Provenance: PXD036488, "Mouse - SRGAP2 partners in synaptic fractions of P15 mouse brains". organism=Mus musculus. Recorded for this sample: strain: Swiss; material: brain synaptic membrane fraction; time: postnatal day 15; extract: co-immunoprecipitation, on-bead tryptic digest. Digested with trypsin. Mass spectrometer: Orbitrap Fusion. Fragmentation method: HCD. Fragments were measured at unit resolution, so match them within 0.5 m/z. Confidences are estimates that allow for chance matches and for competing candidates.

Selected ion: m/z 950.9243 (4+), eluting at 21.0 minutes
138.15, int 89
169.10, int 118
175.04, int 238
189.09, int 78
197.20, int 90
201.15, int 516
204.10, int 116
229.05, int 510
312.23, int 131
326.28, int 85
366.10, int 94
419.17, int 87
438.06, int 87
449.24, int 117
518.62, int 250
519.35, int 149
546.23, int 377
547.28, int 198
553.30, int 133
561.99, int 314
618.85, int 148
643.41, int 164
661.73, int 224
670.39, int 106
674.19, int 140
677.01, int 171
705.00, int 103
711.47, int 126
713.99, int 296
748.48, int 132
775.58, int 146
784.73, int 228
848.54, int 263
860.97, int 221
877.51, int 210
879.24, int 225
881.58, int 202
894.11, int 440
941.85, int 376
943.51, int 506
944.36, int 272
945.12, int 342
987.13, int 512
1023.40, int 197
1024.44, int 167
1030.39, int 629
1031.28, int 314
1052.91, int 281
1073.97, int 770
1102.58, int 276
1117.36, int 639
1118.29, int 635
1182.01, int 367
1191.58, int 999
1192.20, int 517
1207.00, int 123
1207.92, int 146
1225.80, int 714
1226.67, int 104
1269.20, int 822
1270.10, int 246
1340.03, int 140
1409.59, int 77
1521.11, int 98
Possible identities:
  VEPVAHKDSTSLSSESSSSSSESEEDVGEYQPHHR (very high)
Mods: none
Formula: C155H238N46O66
Theoretical neutral mass: 3799.6681 Da
Precursor mass error: -0.0 ppm
Bond coverage: 21 of 34
Precursor neutral mass: 3799.668 Da
Peak identities:
138.15, int 89 ?
169.10, int 118 ?
175.04, int 238 y1
189.09, int 78 ?
197.20, int 90 ?
201.15, int 516 a2
204.10, int 116 ?
229.05, int 510 b2
312.23, int 131 y2
326.28, int 85 b3
366.10, int 94 ?
419.17, int 87 y6^2
438.06, int 87 ?
449.24, int 117 y3
518.62, int 250 ?
519.35, int 149 ?
546.23, int 377 y4
547.28, int 198 ?
553.30, int 133 ?
561.99, int 314 y9^2
618.85, int 148 ?
643.41, int 164 ?
661.73, int 224 ?
670.39, int 106 ?
674.19, int 140 y5
677.01, int 171 ?
705.00, int 103 ?
711.47, int 126 ?
713.99, int 296 ?
748.48, int 132 y12^2
775.58, int 146 ?
784.73, int 228 b15^2
848.54, int 263 a8
860.97, int 221 ?
877.51, int 210 ?
879.24, int 225 ?
881.58, int 202 ?
894.11, int 440 b26^3
941.85, int 376 ?
943.51, int 506 y16^2
944.36, int 272 ?
945.12, int 342 ?
987.13, int 512 y17^2
1023.40, int 197 y8
1024.44, int 167 ?
1030.39, int 629 y18^2
1031.28, int 314 ?
1052.91, int 281 ?
1073.97, int 770 y19^2
1102.58, int 276 y30^3
1117.36, int 639 y20^2
1118.29, int 635 ?
1182.01, int 367 y21^2
1191.58, int 999 y33^3
1192.20, int 517 ?
1207.00, int 123 ?
1207.92, int 146 ?
1225.80, int 714 y22^2
1226.67, int 104 ?
1269.20, int 822 y23^2
1270.10, int 246 ?
1340.03, int 140 b26^2
1409.59, int 77 ?
1521.11, int 98 y28^2